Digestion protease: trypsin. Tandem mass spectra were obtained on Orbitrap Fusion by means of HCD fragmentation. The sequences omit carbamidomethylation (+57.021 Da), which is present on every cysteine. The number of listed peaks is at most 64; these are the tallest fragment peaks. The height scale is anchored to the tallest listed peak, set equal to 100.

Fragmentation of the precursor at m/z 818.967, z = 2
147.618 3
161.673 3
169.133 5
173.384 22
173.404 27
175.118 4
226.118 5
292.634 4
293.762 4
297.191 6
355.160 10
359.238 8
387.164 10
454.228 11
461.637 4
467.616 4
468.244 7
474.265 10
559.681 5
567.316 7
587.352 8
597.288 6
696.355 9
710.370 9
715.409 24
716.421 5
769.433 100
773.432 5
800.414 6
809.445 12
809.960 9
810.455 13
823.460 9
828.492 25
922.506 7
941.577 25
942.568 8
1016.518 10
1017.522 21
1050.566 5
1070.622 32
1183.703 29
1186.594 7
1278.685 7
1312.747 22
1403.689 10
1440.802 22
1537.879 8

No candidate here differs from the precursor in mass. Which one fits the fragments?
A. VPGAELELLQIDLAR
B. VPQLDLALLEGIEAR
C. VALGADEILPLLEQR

Answer: A
How many b and y ions does each candidate match? 19 for A, 5 for B and 3 for C.

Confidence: 0.99
Marked peaks:
m/z 169.133: a_2
m/z 175.118: y_1
m/z 226.118: internal PGA
m/z 355.160: internal PGAE
m/z 359.238: y_3
m/z 454.228: b_5
m/z 468.244: internal PGAEL
m/z 474.265: y_4
m/z 567.316: b_6
m/z 587.352: y_5
m/z 597.288: internal PGAELE
m/z 696.355: b_7
m/z 715.409: y_6
m/z 769.433: y_14²⁺
m/z 809.445: b_8
m/z 809.960: precursor-H2O²⁺
m/z 810.455: precursor-NH3²⁺
m/z 828.492: y_7
m/z 941.577: y_8
m/z 1050.566: b_10
m/z 1070.622: y_9
m/z 1183.703: y_10
m/z 1278.685: b_12
m/z 1312.747: y_11
m/z 1440.802: y_13
m/z 1537.879: y_14